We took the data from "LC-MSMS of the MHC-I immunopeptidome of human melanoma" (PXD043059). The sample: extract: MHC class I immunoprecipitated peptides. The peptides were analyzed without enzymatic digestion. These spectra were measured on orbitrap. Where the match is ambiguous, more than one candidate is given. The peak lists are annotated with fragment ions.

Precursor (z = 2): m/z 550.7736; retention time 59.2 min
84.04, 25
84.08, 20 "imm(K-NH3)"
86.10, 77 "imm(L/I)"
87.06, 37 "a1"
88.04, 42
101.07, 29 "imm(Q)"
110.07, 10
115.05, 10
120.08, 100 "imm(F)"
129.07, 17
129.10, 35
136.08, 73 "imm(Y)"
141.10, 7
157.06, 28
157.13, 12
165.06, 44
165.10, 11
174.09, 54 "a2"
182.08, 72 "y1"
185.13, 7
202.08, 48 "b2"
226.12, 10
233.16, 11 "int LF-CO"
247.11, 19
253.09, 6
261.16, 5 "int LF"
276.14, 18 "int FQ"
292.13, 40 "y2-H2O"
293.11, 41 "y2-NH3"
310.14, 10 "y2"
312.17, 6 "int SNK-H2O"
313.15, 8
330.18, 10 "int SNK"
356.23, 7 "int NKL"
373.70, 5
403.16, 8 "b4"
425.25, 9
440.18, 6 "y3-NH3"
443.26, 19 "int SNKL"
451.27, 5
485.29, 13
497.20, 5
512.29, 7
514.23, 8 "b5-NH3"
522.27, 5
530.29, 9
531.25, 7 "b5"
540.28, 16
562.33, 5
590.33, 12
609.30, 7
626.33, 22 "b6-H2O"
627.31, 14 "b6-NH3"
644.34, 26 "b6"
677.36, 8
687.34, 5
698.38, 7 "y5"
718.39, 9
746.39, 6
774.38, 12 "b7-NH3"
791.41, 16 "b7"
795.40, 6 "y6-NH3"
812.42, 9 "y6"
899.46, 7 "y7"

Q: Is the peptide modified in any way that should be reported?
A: None to report.

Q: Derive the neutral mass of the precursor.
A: 1099.533 Da, obtained as 2 × (m/z − 1.00728).

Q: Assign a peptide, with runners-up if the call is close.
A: NSSNKLFQY - confident